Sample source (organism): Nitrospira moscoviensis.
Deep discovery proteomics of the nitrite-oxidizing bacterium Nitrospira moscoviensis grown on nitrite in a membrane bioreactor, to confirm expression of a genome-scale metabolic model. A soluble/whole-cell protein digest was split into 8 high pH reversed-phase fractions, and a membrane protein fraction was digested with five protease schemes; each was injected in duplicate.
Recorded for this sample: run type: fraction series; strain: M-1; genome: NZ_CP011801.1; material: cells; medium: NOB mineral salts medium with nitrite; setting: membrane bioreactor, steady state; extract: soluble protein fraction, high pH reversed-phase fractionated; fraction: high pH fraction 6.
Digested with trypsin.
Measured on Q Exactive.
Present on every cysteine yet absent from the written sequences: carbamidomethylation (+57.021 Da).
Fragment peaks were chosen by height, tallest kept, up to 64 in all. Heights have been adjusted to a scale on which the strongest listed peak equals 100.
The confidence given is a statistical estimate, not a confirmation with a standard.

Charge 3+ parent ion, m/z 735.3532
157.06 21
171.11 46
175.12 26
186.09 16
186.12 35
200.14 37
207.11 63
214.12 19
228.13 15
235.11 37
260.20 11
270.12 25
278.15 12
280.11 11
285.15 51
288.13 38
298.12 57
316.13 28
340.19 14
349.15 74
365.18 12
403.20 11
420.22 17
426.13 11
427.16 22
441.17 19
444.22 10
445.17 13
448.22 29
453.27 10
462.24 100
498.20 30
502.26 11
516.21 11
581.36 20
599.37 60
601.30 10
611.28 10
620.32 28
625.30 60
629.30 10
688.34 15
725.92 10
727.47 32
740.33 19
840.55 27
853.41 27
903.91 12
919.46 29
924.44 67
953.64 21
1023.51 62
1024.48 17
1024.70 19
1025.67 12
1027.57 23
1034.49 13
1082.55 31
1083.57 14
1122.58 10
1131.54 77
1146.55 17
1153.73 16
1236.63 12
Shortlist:
#1 VANLYDM[Oxidation]IHPN[Deamidated]ALDNMTVR 90%
Formula: C94H150N26O31S2 | Theoretical neutral mass: 2203.0402 Da | Protein match: Peroxiredoxin (bcp3, A0A0K2GCR5) | Protein positions: 104-122 | Species: Nitrospira moscoviensis | Neutral mass: 2203.038 Da | Residues whose order the peaks leave open: V1-A2, Y5-H9, A12-D14, N15-V18
Ions assigned: {"b2": 171.11, "y1": 175.12, "b3": 285.15, "y5": 620.32, "y15(2+)": 903.91, "y8": 919.46, "y9": 1034.49, "y10": 1131.54}